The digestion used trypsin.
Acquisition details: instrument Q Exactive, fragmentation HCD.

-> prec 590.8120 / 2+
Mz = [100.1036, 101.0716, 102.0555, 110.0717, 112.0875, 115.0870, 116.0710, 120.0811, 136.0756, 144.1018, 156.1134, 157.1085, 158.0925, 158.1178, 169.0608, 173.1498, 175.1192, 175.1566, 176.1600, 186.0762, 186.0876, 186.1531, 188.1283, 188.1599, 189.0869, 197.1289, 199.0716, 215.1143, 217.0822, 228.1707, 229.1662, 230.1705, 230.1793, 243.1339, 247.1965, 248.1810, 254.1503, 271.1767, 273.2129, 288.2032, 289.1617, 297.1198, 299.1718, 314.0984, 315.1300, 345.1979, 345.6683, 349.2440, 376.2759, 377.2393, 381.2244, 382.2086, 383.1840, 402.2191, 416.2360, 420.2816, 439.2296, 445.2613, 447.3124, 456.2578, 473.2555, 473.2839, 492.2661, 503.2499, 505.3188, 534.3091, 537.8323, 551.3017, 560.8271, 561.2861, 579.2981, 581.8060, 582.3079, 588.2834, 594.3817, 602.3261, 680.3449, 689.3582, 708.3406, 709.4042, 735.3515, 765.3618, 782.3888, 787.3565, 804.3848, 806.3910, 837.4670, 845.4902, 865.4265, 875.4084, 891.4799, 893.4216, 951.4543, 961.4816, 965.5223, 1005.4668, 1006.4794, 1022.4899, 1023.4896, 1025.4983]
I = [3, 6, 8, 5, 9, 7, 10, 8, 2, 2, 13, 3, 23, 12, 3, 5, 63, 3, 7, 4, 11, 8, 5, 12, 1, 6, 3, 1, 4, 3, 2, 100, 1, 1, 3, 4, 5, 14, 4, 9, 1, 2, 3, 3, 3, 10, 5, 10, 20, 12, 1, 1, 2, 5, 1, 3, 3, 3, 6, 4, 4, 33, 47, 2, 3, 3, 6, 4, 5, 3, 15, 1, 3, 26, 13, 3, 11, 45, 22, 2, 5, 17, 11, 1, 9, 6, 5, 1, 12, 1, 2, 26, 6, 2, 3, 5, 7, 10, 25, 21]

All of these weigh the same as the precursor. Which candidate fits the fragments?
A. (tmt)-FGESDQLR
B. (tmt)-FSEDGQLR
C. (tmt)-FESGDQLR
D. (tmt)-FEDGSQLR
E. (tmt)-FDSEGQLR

E; (tmt)-FDSEGQLR.

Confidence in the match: 99%
Peak assignments:
- whole tag, 230.17
- y1, 175.12
- b2, 492.27
- y6, 689.36
- y4, 473.28
- b6, 893.42
- y1-NH3, 158.09
- b4, 708.34
- b5, 765.36
- b3, 579.30
- y2-NH3, 271.18
- b1, 377.24
- a6, 865.43
- a4, 680.34
- int(GQ), 186.09
- a1, 349.24
- imm(R-NH3), 112.09
- y2, 288.20
- y7, 804.38
- imm(E), 102.06
- imm(F), 120.08
- imm(Q), 101.07
- int(SE), 217.08
- y4-NH3, 456.26
- a3, 551.30
- y5, 602.33
- b3-H2O, 561.29
- int(SE-H2O), 199.07
- y1-H2O, 157.11
- int(GQL), 299.17
- int(EGQ), 315.13
- int(EGQ-H2O), 297.12
- int(SE-CO), 189.09
- parent-H2O²⁺, 581.81
- y7-NH3, 787.36
- b6-H2O, 875.41